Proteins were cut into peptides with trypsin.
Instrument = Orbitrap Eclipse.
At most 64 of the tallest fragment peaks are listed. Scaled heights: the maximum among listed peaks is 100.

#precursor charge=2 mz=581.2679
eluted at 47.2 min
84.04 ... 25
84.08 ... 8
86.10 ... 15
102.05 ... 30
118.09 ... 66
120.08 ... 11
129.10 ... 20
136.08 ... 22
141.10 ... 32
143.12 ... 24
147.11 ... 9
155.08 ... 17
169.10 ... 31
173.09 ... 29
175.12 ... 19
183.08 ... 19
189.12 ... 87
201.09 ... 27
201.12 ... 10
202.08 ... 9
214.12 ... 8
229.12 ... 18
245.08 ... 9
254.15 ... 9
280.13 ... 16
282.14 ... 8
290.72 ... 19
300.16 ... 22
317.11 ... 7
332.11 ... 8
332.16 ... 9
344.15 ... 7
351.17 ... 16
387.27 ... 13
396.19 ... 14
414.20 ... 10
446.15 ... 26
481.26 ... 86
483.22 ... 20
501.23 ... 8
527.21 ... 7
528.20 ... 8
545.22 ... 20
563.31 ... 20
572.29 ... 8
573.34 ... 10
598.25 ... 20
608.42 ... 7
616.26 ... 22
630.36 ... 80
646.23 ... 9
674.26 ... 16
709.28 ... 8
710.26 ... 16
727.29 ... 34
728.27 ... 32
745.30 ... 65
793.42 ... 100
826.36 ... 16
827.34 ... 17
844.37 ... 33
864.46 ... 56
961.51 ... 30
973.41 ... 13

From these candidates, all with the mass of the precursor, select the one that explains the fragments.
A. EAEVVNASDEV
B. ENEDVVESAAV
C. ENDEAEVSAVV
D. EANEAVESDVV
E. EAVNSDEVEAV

Option E: EAVNSDEVEAV. Compare the matched b and y ions: 2 for A, 3 for B, 1 for C, 2 for D and 10 for E.

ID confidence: 99%
Assigned peaks:
84.04 imm E-H2O
102.05 a1
118.09 y1
173.09 a2
183.08 b2-H2O
189.12 y2
201.09 b2
282.14 b3-H2O
300.16 b3
317.11 internal NSD
332.11 internal SDE
344.15 internal DEV
396.19 b4-H2O
414.20 b4
446.15 internal NSDE
483.22 b5-H2O
501.23 b5
598.25 b6-H2O
616.26 b6
727.29 b7-H2O
728.27 b7-NH3
745.30 b7
826.36 b8-H2O
827.34 b8-NH3
844.37 b8
973.41 b9